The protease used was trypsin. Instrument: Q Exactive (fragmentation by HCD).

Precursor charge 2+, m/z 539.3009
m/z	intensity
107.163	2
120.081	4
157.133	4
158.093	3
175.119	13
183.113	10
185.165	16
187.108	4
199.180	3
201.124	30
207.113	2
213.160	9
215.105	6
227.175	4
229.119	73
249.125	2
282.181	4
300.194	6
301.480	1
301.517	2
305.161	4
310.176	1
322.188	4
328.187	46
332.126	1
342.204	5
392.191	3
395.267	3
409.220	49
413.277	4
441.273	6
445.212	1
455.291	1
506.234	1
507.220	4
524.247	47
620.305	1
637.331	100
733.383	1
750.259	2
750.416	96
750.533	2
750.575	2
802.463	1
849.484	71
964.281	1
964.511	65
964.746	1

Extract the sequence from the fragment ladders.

Since the precursor at m/z 539.3009 has charge 2+, its neutral mass is 1076.587 Da.

With water plus a proton (19.018) as the starting point, the y ladder from the C-terminus reads:
y1 175.119: +156.101 = R
y2 322.188: +147.069 = F
y3 409.220: +87.032 = S
y4 524.247: +115.027 = D
y5 637.331: +113.084 = L/I
y6 750.416: +113.085 = L/I
y7 849.484: +99.068 = V
y8 964.511: +115.027 = D
Difference between MH+ and the last y ion: 113.08 = L/I

The b ladder begins at 1.007 (a proton) and is read from the N-terminus:
b2 229.119: +228.112 = perhaps D + L/I, or E + V, or M + P (order unknown)
b3 328.187: +99.068 = V
b4 441.273: +113.086 = L/I

The matched peptide is IDVLLDSFR, calculated mass 1076.587 Da. Note that the steps do not separate L from I.

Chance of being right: 0.99
Fragment assignments:
- 637.331: y5
- 750.416: y6
- 229.119: b2
- 849.484: y7
- 964.511: y8
- 409.220: y3
- 524.247: y4
- 328.187: b3
- 201.124: a2
- 185.165: internal VL-CO
- 175.119: y1
- 213.160: internal VL
- 441.273: b4
- 215.105: internal DV
- 300.194: a3
- 342.204: internal LLD
- 187.108: internal DV-CO
- 120.081: imm(F)
- 227.175: internal LL
- 322.188: y2
- 305.161: y2-NH3
- 413.277: a4
- 507.220: y4-NH3
- 392.191: y3-NH3
- 199.180: internal LL-CO
- 158.093: y1-NH3
- 733.383: y6-NH3
- 620.305: y5-NH3
- 506.234: y4-H2O
- 310.176: b3-H2O